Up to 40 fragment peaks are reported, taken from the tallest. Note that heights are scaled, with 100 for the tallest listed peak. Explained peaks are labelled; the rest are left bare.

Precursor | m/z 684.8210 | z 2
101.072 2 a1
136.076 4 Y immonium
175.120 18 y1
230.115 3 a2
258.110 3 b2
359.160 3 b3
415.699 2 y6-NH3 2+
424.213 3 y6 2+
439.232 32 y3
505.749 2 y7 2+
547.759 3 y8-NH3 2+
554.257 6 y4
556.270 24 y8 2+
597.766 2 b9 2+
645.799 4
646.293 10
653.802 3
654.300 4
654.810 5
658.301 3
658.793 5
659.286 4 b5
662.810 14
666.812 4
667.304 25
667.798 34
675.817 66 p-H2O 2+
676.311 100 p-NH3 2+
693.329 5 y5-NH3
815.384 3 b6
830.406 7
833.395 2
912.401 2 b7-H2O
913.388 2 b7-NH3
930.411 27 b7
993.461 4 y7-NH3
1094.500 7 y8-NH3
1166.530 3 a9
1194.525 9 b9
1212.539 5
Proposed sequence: QETYHRDTYR (0.99)
Chemical formula: C58H85N19O20
Mass error: +4.1 ppm
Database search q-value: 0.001
Stretches of unproven order: Q1-E2, T8-Y9

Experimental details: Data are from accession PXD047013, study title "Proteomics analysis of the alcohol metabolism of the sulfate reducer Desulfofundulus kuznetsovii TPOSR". Sample: Desulfofundulus sp. TPOSR. Sample details: strain: TPOSR (DSM 110707); genome: GCF_011393055.1; material: cells; treatment: methanol (20 mM) as electron donor; time: mid-exponential phase. Proteins were subjected to digestion with trypsin. The fragmentation method was HCD, and the measurements were made on Orbitrap Exploris 480.